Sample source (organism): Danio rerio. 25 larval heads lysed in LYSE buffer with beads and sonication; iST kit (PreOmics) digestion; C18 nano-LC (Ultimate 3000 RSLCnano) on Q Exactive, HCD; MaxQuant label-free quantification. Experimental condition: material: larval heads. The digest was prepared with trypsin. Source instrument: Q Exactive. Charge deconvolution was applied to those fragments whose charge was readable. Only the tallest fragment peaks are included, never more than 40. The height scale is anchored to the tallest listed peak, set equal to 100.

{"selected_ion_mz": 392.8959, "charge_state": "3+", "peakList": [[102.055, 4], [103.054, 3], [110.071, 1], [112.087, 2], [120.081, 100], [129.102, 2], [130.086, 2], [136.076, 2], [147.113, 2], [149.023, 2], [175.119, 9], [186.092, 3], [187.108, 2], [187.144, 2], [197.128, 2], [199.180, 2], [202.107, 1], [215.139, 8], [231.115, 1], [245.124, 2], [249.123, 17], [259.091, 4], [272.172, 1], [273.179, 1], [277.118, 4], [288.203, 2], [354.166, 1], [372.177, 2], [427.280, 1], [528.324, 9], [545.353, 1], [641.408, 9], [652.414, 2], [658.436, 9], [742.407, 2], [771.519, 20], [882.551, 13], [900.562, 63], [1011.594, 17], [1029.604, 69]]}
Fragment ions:
y1 +R 175.12
y2 +L 288.20
y4 +TR 545.35
y4++ 273.18
y5 +L 658.44
y6 +I 771.52
y7 +E 900.56
y8 +E 1029.60
b2 +FE 277.12
y3-NH3 427.28
y4-NH3 528.32
y5-NH3 641.41
y7-H2O 882.55
y8-H2O 1011.59
a2 249.12
LT-CO internal 187.14
LT-H2O internal 197.13
LT internal 215.14
EE internal 259.09
EEI-H2O internal 354.17
EEI internal 372.18
imm(E) 102.06
imm(R-NH3) 112.09
imm(F) 120.08
Candidate peptides:
* FEEILTRLR - 0.99
Modifications: none; Molecular formula: C53H89N15O15; Error: -0.3 ppm; Intensity explained: 92%; Bonds covered: 7 of 8; Precursor neutral mass: 1175.666 Da; Order taken from the database: T6-R7